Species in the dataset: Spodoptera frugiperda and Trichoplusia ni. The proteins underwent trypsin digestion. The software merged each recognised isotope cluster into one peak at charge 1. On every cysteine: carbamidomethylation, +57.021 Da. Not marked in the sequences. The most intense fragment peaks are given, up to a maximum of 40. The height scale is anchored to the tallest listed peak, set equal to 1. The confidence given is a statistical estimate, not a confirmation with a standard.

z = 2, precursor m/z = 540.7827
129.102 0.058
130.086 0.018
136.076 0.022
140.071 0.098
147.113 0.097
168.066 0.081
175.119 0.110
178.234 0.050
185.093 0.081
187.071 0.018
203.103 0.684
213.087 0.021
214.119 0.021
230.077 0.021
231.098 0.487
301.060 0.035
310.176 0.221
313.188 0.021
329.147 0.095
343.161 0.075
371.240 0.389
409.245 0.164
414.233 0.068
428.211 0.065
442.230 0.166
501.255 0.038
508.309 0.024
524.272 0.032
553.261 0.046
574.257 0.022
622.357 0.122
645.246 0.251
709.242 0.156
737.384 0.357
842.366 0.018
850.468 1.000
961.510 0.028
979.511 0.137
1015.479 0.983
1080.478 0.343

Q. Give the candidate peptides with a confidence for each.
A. TELDNVVYK, probability 0.99

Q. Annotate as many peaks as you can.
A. 850.468 (y7) | 203.103 (a2) | 231.098 (b2) | 737.384 (y6) | 310.176 (y2) | 442.230 (internal-LDNV) | 409.245 (y3) | 979.511 (y8) | 622.357 (y5) | 147.113 (y1) | 329.147 (internal-DNV) | 343.161 (internal-LDN) | 428.211 (internal-DNVV) | 129.102 (y1-H2O) | 508.309 (y4) | 136.076 (imm. Y) | 313.188 (internal-NVV) | 230.077 (internal-DN) | 213.087 (b2-H2O) | 214.119 (internal-NV) | 130.086 (y1-NH3)

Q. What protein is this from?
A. ATPase family AAA domain-containing protein 2 isoform X1 (LOC118272179, A0A9R0EU13, Spodoptera frugiperda), residues 1241 to 1249 (not unique: other genes encoding it, 2).

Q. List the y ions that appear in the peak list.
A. y1, y2, y3, y4, y5, y6, y7 and y8.

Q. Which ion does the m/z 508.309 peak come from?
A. At m/z 508.309 the ion is y4, which denotes the last 4 residues (VVYK), charge 1+.